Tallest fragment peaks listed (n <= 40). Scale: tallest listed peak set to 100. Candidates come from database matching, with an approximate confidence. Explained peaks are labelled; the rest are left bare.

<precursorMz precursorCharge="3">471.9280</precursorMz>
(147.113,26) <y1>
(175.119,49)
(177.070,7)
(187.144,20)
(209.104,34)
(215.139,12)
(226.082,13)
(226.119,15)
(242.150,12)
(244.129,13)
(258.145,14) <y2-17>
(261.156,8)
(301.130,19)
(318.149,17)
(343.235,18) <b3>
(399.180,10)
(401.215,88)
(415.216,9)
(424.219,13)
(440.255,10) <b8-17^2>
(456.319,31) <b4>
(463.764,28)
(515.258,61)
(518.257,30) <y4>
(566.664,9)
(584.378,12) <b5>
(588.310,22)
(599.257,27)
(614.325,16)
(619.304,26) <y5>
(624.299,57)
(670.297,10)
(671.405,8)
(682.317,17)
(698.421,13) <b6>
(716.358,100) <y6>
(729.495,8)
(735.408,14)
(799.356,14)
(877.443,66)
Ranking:
* KTIIQNPTDQQK [0.99]
Chemical formula: C60H104N18O21
Calculated monoisotopic mass: 1412.7623 Da
Precursor mass error: -0.1 ppm
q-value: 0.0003

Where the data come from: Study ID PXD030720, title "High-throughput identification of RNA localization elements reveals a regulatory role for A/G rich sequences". Taxonomy: Mus musculus. Conditions of this sample: material: RNA pull-down eluate from differentiated neuronal cell lysate; extract: desthiobiotinylated RNA affinity purification. Digestion: trypsin. Spectra from Q Exactive HF. Note that fragments of known charge are reported as if singly charged.